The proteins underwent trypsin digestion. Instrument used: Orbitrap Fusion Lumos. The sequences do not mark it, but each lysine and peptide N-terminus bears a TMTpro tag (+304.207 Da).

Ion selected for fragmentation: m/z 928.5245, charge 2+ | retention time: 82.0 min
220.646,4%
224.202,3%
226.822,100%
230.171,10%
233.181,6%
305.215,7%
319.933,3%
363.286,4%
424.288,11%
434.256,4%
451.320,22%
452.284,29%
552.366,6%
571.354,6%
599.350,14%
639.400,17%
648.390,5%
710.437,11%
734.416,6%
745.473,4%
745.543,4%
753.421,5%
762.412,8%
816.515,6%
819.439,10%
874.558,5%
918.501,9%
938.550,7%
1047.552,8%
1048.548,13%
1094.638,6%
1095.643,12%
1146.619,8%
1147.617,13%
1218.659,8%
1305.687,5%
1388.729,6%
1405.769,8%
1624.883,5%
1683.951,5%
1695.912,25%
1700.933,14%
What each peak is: 305.22: tag ion, 424.29: a1, 451.32: y1, 452.28: b1, 552.37: y2, 571.35: a2, 599.35: b2, 639.40: y3, 710.44: y4, 734.42: a3, 762.41: b3, 819.44: b4, 918.50: b5, 938.55: y6, 1047.55: b6, 1094.64: y8, 1146.62: b7
Call: FFYGVEVASTK
ID confidence: 99%
PTMs: only the fixed ones
Elemental formula: C76[13C]14H136N14[15N]4O23
Mass error: -1.7 ppm
Organism: Bdellovibrio bacteriovorus
Measured neutral mass: 1855.034 Da
Residues the ladder does not order: none